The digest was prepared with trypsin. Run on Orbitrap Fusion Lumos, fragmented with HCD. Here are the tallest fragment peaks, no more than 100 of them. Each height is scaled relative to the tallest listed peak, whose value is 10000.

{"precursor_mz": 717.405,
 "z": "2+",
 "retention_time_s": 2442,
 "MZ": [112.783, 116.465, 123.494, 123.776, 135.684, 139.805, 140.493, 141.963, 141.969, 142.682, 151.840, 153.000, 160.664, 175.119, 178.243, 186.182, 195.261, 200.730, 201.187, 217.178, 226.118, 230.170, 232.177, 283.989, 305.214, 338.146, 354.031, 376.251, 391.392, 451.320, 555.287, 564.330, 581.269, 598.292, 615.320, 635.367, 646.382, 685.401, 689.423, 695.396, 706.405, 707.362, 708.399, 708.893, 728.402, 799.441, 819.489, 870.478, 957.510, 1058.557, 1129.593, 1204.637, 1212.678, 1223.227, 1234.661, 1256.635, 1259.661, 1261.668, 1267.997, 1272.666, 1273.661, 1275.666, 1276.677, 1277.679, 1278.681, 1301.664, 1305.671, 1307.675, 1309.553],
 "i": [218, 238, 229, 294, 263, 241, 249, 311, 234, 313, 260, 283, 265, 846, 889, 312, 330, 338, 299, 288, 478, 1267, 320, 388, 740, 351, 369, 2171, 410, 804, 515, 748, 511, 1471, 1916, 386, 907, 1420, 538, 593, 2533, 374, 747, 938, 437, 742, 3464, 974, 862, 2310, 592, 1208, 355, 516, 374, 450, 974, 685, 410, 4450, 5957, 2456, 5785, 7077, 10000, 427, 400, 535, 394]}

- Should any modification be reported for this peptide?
  Reportable modification: yes; a TMTpro tag on the N-terminus.

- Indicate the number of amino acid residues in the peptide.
  11 residues long.

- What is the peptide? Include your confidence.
  - [+304.2071]-ATSAALPQSQR, 0.99

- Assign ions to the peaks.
  175.119 -> y1, 305.214 -> whole tag, 376.251 -> b1, 564.330 -> b3, 598.292 -> y5-NH3, 615.320 -> y5, 635.367 -> b4, 706.405 -> b5, 708.399 -> p-H2O++, 708.893 -> p-NH3++, 728.402 -> y6, 799.441 -> y7, 819.489 -> b6, 870.478 -> y8, 957.510 -> y9, 1058.557 -> y10

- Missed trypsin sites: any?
  None were missed.

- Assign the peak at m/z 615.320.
  The peak at m/z 615.320 is the ion y5, which here means the last 5 residues (PQSQR), charge 1+.

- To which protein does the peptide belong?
  FERM domain-containing protein 4A (FRMD4A, Q9P2Q2), residues 982 to 992.

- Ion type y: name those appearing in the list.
  y1, y5, y6, y7, y8, y9 and y10.